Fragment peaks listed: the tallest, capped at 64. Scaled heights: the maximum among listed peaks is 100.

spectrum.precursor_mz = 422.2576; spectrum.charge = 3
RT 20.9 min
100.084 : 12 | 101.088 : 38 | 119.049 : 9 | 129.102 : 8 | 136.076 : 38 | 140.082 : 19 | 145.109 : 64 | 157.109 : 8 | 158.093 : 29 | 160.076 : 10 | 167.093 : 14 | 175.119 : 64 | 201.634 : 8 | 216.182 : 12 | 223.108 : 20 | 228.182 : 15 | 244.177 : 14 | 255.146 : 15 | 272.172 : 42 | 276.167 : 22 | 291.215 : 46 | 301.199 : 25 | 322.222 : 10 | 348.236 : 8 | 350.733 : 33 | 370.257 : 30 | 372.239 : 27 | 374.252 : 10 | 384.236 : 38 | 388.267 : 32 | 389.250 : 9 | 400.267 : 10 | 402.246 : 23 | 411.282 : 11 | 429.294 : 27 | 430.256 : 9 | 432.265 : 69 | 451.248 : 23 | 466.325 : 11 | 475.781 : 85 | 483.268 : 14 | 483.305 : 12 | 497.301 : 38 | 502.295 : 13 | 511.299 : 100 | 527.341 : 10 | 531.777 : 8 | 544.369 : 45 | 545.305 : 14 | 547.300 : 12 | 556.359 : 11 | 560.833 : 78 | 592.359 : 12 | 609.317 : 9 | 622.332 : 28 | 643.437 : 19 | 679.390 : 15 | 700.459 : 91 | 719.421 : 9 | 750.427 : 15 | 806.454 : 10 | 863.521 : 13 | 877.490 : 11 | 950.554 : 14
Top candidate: [+144.1021]-VASYGVK[+144.1021]PR
Match probability: 99%
PTMs: an iTRAQ 4-plex tag on the N-terminus and an iTRAQ 4-plex tag on K7 | Elemental formula: C52[13C]6H97N15[15N]2O14 | Theoretical neutral mass: 1263.7543 Da | Matched intensity: 63% | Protein's organism: Homo sapiens | Measured neutral mass: 1263.751 Da
Assigned peaks:
136.076 imm Y
145.109 whole tag
157.109 y1-H2O
158.093 y1-NH3
175.119 y1
216.182 a1
244.177 b1
255.146 y2-NH3
272.172 y2
322.222 y4(2+)
350.733 y5(2+)
370.257 internal K[+144.1021]P
374.252 a3
384.236 b3-H2O
402.246 b3
429.294 internal GVK[+144.1021]
432.265 y6(2+)
475.781 y7(2+)
497.301 b7(2+)
502.295 y8-H2O(2+)
511.299 y8(2+)
527.341 y3-NH3
544.369 y3
547.300 b4-H2O
592.359 internal YGVK[+144.1021]
622.332 b5
643.437 y4
700.459 y5
863.521 y6
950.554 y7

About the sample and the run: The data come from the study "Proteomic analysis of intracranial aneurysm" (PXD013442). The sample analysed here came from Homo sapiens. Conditions of this sample: material: brain vessel tissue; groups in itraq mix: control and three intracranial aneurysm subgroups (pooled). Peptides were generated by digestion with trypsin. Acquisition details: instrument LTQ Orbitrap, fragmentation HCD.